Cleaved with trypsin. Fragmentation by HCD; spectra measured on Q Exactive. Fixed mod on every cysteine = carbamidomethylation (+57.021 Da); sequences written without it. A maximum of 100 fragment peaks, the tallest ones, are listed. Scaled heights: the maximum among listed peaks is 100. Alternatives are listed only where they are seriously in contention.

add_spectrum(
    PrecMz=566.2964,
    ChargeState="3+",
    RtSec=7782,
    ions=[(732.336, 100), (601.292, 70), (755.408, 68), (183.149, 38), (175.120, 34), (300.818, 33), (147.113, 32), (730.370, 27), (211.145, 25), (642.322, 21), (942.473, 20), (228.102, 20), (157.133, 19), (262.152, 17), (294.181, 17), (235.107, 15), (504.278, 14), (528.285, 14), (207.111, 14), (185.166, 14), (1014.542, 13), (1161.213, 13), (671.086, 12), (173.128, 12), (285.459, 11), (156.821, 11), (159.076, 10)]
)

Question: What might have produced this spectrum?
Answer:
  SIREDMPIINSFFK, probability 99%

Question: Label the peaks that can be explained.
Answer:
* 732.336 = b6
* 601.292 = b5
* 755.408 = y6
* 183.149 = PI-CO internal
* 147.113 = y1
* 211.145 = PI internal
* 642.322 = y5
* 942.473 = b8
* 294.181 = y2
* 235.107 = SF internal
* 528.285 = y4
* 207.111 = SF-CO internal
* 173.128 = a2

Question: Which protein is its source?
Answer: MIA SH3 domain ER export factor 3 (Mia3, A0ABK0LMS4), residues 905 to 918 (not unique: other genes encoding it, 1).

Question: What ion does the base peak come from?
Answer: The signal at m/z 732.336 corresponds to b6, namely the first 6 residues (SIREDM), charge 1+.

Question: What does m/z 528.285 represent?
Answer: The signal at m/z 528.285 corresponds to y4, namely the last 4 residues (SFFK), charge 1+.